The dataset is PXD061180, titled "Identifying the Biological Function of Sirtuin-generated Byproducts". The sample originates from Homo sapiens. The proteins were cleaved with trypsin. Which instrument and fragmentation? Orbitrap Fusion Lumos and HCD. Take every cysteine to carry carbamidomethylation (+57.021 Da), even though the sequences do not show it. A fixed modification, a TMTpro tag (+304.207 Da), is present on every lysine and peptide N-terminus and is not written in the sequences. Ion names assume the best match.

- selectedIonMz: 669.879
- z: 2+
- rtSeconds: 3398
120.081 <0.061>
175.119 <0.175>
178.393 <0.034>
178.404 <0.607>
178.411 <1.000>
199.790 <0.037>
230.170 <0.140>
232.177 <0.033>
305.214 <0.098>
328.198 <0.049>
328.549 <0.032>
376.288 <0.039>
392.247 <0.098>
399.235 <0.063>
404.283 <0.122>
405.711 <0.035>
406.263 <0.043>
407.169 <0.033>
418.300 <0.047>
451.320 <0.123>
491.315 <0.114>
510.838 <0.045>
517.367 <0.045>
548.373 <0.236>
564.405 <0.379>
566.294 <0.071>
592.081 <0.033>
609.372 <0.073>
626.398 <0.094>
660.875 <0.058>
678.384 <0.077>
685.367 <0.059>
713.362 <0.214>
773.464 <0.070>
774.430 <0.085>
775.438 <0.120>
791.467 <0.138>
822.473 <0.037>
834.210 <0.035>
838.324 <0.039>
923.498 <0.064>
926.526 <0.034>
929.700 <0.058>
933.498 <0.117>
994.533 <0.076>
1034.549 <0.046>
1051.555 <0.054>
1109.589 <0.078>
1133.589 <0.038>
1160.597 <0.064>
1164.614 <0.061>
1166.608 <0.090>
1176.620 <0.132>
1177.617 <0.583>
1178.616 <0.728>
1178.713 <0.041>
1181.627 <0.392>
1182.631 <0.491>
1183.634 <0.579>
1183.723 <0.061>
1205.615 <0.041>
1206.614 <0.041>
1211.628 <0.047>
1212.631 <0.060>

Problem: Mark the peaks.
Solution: 175.119 (y1) | 626.398 (y6) | 773.464 (y7) | 933.498 (y8) | 406.263 (b1) | 566.294 (b2) | 713.362 (b3) | 923.498 (b5) | 994.533 (b6) | 1051.555 (b7) | 328.198 (y3-NH3) | 399.235 (y4-NH3) | 609.372 (y6-NH3) | 685.367 (a3) | 660.875 (precursor-H2O²⁺) | 120.081 (immonium F) | 305.214 (tag ion)

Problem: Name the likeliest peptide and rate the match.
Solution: TCFPLAGLR
Probability: 99%

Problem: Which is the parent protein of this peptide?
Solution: Rho guanine nucleotide exchange factor 17 (ARHGEF17, Q96PE2), residues 175 to 183.

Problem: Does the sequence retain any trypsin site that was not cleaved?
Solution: None.